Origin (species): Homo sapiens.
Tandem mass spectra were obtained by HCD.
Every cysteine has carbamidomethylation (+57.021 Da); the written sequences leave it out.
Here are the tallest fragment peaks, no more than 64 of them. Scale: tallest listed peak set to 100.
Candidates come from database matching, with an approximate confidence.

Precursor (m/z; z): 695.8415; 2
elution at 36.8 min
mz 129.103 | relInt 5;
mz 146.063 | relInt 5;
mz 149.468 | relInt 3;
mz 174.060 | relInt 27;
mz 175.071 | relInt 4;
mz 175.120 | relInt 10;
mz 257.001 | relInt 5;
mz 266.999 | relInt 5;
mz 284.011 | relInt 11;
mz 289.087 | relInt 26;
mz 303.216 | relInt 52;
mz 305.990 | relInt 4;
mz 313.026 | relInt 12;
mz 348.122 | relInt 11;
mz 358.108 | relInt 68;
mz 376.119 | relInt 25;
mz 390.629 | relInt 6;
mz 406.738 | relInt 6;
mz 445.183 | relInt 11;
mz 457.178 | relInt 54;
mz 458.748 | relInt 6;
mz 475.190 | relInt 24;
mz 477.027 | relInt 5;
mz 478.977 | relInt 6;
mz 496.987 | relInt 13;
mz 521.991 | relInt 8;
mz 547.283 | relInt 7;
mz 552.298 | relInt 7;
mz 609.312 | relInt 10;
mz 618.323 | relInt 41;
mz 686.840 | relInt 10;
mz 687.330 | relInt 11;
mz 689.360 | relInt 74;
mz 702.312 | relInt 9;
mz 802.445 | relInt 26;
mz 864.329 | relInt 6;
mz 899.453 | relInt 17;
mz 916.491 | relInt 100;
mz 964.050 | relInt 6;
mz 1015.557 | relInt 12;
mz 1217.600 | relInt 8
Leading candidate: [Acetyl]-MDSVNLAAEDKR
Conf.: 99%
Modifications: acetylation on the N-terminus | Molecular formula: C56H95N17O22S | Bonds covered: 10 of 11 | Source protein: Mitofusin-1 (MFN1, Q8IWA4)
Fragment annotation: 146.06 = a_1, 174.06 = b_1, 175.12 = y_1, 289.09 = b_2, 303.22 = y_2, 348.12 = a_3, 358.11 = b_3-18, 376.12 = b_3, 457.18 = b_4-18, 458.75 = y_8^2, 475.19 = b_4, 547.28 = y_4, 609.31 = y_11^2, 618.32 = y_5, 686.84 = prec-18^2, 687.33 = prec-17^2, 689.36 = y_6, 702.31 = b_6, 802.45 = y_7, 916.49 = y_8, 1015.56 = y_9